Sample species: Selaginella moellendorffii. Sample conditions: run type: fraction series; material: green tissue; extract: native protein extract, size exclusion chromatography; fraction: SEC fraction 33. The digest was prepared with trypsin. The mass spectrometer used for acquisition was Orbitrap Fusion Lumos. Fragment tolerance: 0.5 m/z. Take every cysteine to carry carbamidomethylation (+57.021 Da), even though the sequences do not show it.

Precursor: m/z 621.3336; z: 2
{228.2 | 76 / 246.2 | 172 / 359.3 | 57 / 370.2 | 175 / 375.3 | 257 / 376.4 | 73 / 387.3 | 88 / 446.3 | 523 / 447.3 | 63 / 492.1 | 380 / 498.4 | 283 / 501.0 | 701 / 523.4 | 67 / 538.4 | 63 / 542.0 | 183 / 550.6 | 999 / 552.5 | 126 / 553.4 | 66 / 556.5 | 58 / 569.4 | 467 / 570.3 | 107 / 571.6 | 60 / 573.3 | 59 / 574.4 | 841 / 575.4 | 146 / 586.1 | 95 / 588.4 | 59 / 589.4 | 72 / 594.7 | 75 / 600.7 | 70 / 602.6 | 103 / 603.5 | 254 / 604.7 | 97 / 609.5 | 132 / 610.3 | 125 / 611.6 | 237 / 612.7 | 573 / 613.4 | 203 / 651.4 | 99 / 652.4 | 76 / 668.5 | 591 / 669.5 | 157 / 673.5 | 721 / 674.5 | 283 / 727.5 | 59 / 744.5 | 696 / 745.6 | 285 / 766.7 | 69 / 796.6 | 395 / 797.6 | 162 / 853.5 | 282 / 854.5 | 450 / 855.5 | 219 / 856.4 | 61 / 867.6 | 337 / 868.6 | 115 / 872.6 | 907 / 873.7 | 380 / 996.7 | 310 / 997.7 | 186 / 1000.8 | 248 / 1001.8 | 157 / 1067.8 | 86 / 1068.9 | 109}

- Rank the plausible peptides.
  * AAVQQAVQAEAR	99%

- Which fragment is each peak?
  246.2  y2
375.3  y3
446.3  y4
574.4  y5
673.5  y6
744.5  y7
872.6  y8
1000.8  y9
501.0  y9²⁺
550.6  y10²⁺
586.1  y11²⁺
370.2  b4
498.4  b5
569.4  b6
668.5  b7
796.6  b8
867.6  b9
996.7  b10
1067.8  b11
228.2  y2-H2O
556.5  y5-H2O
727.5  y7-NH3
552.5  b6-NH3
651.4  b7-NH3
612.7  prec-H2O²⁺
376.4  y3 M+1
447.3  y4 M+1
570.3  b6 M+1
575.4  y5 M+1
669.5  b7 M+1
674.5  y6 M+1
745.6  y7 M+1
797.6  b8 M+1
868.6  b9 M+1
873.7  y8 M+1
997.7  b10 M+1
1001.8  y9 M+1